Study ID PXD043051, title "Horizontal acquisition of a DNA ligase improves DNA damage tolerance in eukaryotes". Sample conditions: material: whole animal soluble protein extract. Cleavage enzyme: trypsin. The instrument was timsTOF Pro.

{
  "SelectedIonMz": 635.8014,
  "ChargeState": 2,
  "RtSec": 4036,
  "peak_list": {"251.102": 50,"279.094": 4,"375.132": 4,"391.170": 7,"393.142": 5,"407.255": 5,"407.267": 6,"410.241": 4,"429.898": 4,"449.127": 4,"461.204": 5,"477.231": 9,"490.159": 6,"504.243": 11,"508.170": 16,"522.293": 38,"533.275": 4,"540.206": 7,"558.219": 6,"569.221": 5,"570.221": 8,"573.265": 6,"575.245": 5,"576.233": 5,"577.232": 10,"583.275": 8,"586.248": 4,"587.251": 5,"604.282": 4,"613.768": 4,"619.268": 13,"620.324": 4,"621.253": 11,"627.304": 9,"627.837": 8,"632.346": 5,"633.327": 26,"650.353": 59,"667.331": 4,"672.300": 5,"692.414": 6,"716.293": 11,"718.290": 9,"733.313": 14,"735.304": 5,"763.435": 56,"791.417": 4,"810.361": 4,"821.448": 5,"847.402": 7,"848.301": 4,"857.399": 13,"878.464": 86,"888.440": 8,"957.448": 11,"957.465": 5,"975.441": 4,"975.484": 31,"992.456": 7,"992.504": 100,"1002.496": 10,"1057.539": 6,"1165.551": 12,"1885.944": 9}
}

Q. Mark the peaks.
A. y3 at 407.267; y4 at 522.293; y5 at 650.353; y6 at 763.435; y7 at 878.464; y8 at 992.504; b3 at 393.142; b4 at 508.170; b5 at 621.253; y5-H2O at 632.346; y5-NH3 at 633.327; y8-NH3 at 975.484; b3-H2O at 375.132; b4-H2O at 490.159; a2 at 251.102; LQDF internal at 504.243

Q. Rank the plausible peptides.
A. DYNDLQDFIK [0.99]

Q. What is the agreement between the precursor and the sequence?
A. Using the theoretical m/z of 635.8011, one obtains an error of +0.4 ppm.

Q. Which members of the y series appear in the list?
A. y3, y4, y5, y6, y7 and y8.

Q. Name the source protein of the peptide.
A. Lon protease homolog, mitochondrial (EDS130_LOCUS7451, A0A813WEE9, Adineta ricciae), residues 991 to 1000; the same sequence is also encoded elsewhere (other genes: 7).

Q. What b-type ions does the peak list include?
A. b3, b4 and b5.